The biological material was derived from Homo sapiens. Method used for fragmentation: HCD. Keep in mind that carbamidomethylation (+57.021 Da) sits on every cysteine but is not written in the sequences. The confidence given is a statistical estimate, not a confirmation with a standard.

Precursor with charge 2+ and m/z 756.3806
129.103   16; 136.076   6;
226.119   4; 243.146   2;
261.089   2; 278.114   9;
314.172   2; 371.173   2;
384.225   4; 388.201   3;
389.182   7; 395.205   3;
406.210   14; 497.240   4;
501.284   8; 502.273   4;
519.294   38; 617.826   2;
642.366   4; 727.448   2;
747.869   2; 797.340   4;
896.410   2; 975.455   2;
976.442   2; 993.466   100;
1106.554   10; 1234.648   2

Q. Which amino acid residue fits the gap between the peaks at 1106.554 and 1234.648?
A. Observed difference: 128.094. Matching residue: lysine (K). Residue mass: 128.095.

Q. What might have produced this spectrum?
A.
- YNKIPVGSEEGYR	0.99

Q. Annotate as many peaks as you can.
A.
y3: 395.205
y7: 797.340
y8: 896.410
y9: 993.466
y9^2: 497.240
y10: 1106.554
y11: 1234.648
y11^2: 617.826
b2: 278.114
b3: 406.210
b4: 519.294
y9-H2O: 975.455
y9-NH3: 976.442
b2-NH3: 261.089
b3-H2O: 388.201
b3-NH3: 389.182
b4-H2O: 501.284
prec-NH3^2: 747.869
int(NK): 243.146
immonium Y: 136.076